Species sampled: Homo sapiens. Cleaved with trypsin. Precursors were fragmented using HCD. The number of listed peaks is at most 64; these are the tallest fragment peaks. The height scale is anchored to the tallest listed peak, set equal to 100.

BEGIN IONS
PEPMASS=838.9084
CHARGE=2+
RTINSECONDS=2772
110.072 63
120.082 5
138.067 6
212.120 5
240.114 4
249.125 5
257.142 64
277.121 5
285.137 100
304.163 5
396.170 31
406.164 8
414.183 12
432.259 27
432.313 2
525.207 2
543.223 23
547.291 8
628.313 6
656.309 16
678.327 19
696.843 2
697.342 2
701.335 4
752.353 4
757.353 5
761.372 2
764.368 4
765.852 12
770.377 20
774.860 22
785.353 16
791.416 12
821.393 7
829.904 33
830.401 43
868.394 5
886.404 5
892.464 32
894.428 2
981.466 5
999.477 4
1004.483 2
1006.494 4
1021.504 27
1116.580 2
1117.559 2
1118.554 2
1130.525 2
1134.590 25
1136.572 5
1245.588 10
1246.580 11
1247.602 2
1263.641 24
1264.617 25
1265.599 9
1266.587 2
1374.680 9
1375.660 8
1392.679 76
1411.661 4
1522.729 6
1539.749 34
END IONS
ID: HFEELETIMDREK
Probability: 0.99
Elemental formula: C72H113N19O25S | Precursor error: +8.7 ppm | From protein: SWI/SNF complex subunit SMARCC1 (SMARCC1, Q92922) | Protein's organism: Homo sapiens | Neutral mass: 1675.802 Da
Peaks accounted for: 110.072 = imm H | 120.082 = imm F | 249.125 = internal FE-CO | 257.142 = a2 | 277.121 = internal FE | 285.137 = b2 | 396.170 = b3-H2O | 406.164 = internal FEE | 414.183 = b3 | 432.259 = y3 | 525.207 = b4-H2O | 543.223 = b4 | 547.291 = y4 | 628.313 = a5 | 656.309 = b5 | 678.327 = y5 | 696.843 = y11++ | 697.342 = y11++ 13C | 701.335 = b11++ | 757.353 = a6 | 761.372 = y12-H2O++ | 765.852 = b12++ | 770.377 = y12++ | 785.353 = b6 | 791.416 = y6 | 829.904 = precursor-H2O++ | 830.401 = precursor-NH3++ | 868.394 = b7-H2O | 886.404 = b7 | 892.464 = y7 | 981.466 = b8-H2O | 999.477 = b8 | 1004.483 = y8-NH3 | 1021.504 = y8 | 1116.580 = y9-H2O | 1117.559 = y9-NH3 | 1118.554 = y9-NH3 13C | 1130.525 = b9 | 1134.590 = y9 | 1263.641 = y10 | 1374.680 = y11-H2O | 1375.660 = y11-NH3 | 1392.679 = y11 | 1522.729 = y12-NH3 | 1539.749 = y12